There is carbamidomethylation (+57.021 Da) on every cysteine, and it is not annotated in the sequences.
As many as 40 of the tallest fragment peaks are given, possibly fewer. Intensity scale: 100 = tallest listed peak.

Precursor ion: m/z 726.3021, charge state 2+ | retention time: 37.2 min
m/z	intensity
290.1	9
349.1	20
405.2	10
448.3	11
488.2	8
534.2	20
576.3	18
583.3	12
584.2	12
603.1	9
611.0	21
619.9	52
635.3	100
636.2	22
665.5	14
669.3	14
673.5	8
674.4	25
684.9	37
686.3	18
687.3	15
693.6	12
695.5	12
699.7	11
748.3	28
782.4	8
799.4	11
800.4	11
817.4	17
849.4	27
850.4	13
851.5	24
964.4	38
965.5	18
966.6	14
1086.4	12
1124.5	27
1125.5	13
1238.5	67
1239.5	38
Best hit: NVNCDTITEDDR
Assignment confidence: probable
Chemical formula: C55H90N18O26S | Mass error: -6.7 ppm | Matched intensity: 65% | Bonds covered: 10 of 11 | Protein match: Glyceraldehyde-3-phosphate dehydrogenase (gap, Q602B4) | Protein positions: 138-149 | Measured neutral mass: 1450.590 Da | Stretches of unproven order: D11-R12
Annotated peaks:
  290.1 y(2)
  405.2 y(3)
  534.2 y(4)
  635.3 y(5)
  748.3 y(6)
  849.4 y(7)
  964.4 y(8)
  1124.5 y(9)
  1238.5 y(10)
  619.9 y(10)++
  669.3 y(11)++
  488.2 b(4)
  603.1 b(5)
  817.4 b(7)
  686.3 b(6)-H2O
  799.4 b(7)-H2O
  636.2 y(5) 13C
  850.4 y(7) 13C
  965.5 y(8) 13C
  1125.5 y(9) 13C
  1239.5 y(10) 13C

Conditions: Species listed for the study: Mesomycoplasma hyopneumoniae 232 and Mycoplasma feriruminatoris. Conditions of this sample: strain: 232; material: cells; medium: Hayflick medium without glucose with 0.5% sodium pyruvate; time: 48 h growth. The digest was prepared with trypsin. Measured on LTQ Orbitrap Velos (CID). Fragment m/z values are accurate only to about 0.5.